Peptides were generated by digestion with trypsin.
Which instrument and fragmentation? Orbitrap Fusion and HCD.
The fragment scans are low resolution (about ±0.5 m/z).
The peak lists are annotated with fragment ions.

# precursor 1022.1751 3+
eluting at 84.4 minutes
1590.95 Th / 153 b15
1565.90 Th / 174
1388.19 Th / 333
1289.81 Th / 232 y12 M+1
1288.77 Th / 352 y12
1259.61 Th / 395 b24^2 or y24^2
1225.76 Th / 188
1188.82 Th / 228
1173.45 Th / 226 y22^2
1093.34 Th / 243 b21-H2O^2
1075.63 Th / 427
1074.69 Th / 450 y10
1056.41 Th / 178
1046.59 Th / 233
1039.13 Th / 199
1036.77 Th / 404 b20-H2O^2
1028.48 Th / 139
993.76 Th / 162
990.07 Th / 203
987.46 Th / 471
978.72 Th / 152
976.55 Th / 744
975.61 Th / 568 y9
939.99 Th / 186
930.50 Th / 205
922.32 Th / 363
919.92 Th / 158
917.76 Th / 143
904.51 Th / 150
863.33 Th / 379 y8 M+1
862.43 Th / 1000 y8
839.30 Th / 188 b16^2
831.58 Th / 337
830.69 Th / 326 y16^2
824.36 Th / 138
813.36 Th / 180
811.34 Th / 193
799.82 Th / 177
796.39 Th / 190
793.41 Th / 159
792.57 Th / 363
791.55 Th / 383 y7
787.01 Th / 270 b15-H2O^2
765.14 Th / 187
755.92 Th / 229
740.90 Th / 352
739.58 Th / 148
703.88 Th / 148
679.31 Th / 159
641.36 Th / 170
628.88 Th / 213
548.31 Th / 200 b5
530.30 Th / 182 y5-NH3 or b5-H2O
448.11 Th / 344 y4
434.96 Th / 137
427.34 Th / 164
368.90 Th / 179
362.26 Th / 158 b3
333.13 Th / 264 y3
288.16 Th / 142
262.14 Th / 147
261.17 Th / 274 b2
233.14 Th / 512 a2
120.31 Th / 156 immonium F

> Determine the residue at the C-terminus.
R, that is, arginine.

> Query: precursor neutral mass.
Neutral mass = 3 × (m/z − 1.00728) = 3063.503 Da.

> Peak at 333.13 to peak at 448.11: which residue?
Measured gap 114.98 versus residue mass 115.03: a match to aspartate (D).

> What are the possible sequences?
IFTADGDLERASEGQSVTLVLADEVDASR
Match probability: 0.99

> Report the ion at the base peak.
The ion at m/z 862.43 is y8, corresponding to the last 8 residues (ADEVDASR), charge 1+.

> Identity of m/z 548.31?
The identity of the m/z 548.31 peak is b5: the first 5 residues (IFTAD), charge 1+.